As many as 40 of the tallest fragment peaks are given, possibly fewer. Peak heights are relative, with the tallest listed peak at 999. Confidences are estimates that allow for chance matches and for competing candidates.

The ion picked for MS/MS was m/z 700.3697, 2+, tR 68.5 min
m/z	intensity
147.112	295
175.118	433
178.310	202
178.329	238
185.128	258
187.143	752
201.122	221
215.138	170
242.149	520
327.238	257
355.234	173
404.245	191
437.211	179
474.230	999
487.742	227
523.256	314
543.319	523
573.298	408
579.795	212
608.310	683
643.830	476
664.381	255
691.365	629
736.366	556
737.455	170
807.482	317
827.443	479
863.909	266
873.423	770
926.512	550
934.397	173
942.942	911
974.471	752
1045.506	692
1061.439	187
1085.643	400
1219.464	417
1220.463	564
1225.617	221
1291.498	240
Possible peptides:
#1 LAGLATHYVPSDR	0.99
Chemical formula: C62H98N18O19
Calculated monoisotopic mass: 1398.7256 Da
Precursor error: -0.5 ppm
Explained intensity: 62%
Bonds covered: 10 of 12
Peptide ends: one end was not made by the enzyme
Order taken from the database: P10-D12
Fragment ions: {"175.118": "y1 +R", "474.230": "y4 +PSD", "573.298": "y5 +V", "736.366": "y6 +Y", "873.423": "y7 +H", "437.211": "y7++", "974.471": "y8 +T", "487.742": "y8++", "1045.506": "y9 +A", "523.256": "y9++", "579.795": "y10++ +L", "608.310": "y11++ +G", "643.830": "y12++ +A", "185.128": "b2 +LA", "242.149": "b3 +G", "355.234": "b4 +L", "664.381": "b7 +ATH", "827.443": "b8 +Y", "926.512": "b9 +V", "1225.617": "b12 +PSD", "327.238": "a4", "691.365": "prec-H2O++"}

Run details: The study covers Yarrowia lipolytica and Rhodotorula toruloides. Recorded for this sample: strain: IFO0880; material: cells; method: label-free data-dependent acquisition, Orbitrap Fusion Lumos. The proteins underwent trypsin digestion. Fragmented by HCD.